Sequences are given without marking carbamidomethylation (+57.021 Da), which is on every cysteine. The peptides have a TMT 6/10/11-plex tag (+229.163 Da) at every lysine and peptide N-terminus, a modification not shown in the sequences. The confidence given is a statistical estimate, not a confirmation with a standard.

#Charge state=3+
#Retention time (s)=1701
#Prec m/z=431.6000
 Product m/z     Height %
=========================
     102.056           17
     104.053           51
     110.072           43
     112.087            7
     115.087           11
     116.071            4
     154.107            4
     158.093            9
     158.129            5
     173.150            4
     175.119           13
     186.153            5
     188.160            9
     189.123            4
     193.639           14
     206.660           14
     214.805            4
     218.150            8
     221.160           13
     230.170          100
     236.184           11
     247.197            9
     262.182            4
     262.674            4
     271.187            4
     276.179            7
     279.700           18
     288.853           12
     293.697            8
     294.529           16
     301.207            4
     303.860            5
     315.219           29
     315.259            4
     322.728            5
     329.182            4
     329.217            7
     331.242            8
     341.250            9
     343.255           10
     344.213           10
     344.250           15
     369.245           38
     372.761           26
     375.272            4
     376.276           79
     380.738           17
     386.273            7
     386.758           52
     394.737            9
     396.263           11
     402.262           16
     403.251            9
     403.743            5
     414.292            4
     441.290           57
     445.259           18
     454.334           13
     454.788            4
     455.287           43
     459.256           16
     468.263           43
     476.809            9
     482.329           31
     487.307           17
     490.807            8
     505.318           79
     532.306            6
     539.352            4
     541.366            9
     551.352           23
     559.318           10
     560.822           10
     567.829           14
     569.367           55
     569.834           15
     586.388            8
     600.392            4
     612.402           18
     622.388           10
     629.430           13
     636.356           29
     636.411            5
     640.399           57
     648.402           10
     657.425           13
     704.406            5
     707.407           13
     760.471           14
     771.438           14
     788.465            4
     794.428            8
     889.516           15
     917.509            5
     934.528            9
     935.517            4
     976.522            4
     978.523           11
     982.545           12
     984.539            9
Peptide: RLSAMEK - 0.99
PTMs: only the fixed ones; Calculated mass: 1291.7688 Da; Intensity explained: 40%; Protein: Myelin protein P0 (Mpz, P27573); Organism: Mus musculus; Measured neutral mass: 1291.778 Da
Peak labels: immonium E = 102.06, immonium M = 104.05, immonium R-NH3 = 112.09, b1^2 = 193.64, intact tag = 230.17, b3^2 = 293.70, b4^2 = 329.22, y1 = 376.28, b1 = 386.27, b5^2 = 394.74, y6-H2O^2 = 445.26, b6^2 = 459.26, b2-NH3 = 482.33, y2-H2O = 487.31, y2 = 505.32, b3 = 586.39, a4 = 629.43, y3 = 636.36, b4-NH3 = 640.40, b4 = 657.43, a5 = 760.47, b5-NH3 = 771.44, b5 = 788.47, y5 = 794.43, a6 = 889.52, b6 = 917.51

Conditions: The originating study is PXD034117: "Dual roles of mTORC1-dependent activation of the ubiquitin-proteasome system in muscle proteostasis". organism=Mus musculus. Conditions of this sample: material: skeletal muscle. Digestion was done with trypsin. The measurements were made on Q Exactive HF.